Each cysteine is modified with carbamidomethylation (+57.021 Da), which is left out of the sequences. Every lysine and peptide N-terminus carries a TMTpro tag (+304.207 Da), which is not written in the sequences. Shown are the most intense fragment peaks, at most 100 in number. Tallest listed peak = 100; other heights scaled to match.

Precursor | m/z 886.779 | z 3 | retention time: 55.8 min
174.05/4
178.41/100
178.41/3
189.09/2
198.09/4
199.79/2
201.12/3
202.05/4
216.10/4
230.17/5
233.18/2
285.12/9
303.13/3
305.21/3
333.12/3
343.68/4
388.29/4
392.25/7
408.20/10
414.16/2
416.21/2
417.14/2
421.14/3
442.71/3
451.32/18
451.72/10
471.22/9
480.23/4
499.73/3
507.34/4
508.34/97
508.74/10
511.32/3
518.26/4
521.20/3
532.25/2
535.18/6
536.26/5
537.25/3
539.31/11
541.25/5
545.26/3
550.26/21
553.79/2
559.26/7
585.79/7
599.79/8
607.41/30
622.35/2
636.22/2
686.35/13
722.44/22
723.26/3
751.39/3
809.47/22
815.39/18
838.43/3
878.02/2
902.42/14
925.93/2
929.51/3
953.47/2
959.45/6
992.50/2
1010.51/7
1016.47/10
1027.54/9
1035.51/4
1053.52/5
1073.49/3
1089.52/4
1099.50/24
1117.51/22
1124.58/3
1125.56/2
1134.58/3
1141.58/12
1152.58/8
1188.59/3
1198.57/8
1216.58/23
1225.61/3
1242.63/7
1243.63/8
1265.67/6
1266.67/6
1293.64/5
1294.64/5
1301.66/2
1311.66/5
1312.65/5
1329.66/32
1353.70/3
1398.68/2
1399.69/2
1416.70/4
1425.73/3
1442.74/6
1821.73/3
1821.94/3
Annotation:
- y1 +K, 451.32
- y2 +G, 508.34
- y3 +V, 607.41
- y4 +D, 722.44
- y5 +S, 809.47
- y6 +W(+31.99), 1027.54
- y7 +N, 1141.58
- y8 +T, 1242.63
- y10 +LS, 1442.74
- b1 +S, 392.25
- b2 +F, 539.31
- b3 +M(+15.99), 686.35
- b4 +E, 815.39
- b5 +S, 902.42
- b6 +G, 959.45
- b7 +G, 1016.47
- b8 +T, 1117.51
- b9 +V, 1216.58
- b10 +L, 1329.66
- b11 +S, 1416.70
- y6-NH3, 1010.51
- y8-NH3, 1225.61
- y9-NH3, 1312.65
- b3-CH4SO, 622.35
- b4-CH4SO, 751.39
- b5-CH4SO, 838.43
- b8-CH4SO, 1053.52
- b8-H2O, 1099.50
- b9-CH4SO, 1152.58
- b9-H2O, 1198.57
- b10-CH4SO, 1265.67
- b10-H2O, 1311.66
- b11-H2O, 1398.68
- a2, 511.32
- a8, 1089.52
- a9, 1188.59
- int(ST), 189.09
- int(TN-H2O), 198.09
- int(TV), 201.12
- int(TN), 216.10
- int(STN-H2O), 285.12
- int(STN), 303.13
- int(NW(+31.99)), 333.12
- int(LSTN), 416.21
- int(W(+31.99)SD), 421.14
- int(STNW(+31.99)), 521.20
- int(NW(+31.99)SD), 535.18
- tag ion, 305.21
- y8 iso1, 1243.63
- b10-CH4SO iso1, 1266.67
- b11-H2O iso1, 1399.69
Assignment: SFM(+15.99)ESGGTVLSTNW(+31.99)SDVGK
Probability correct: 90%
Calculated monoisotopic mass: 2657.3140 Da | Protein match: Protein SGT1 homolog (SUGT1, Q9Y2Z0) | Protein positions: 331-349

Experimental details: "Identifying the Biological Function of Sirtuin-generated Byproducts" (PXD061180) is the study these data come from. Sampled organism(s): Homo sapiens. The sample: strain: HCT116; material: cell lysate; extract: soluble fraction after 48-58 °C heat gradient; multiplexed treatments: water control, O-acetyl-ADP-ribose, ADP-ribose, nicotinamide, NAD, AMP (1 mM each). The proteins had been digested by trypsin. Fragment spectra were generated by HCD and measured on Orbitrap Fusion Lumos.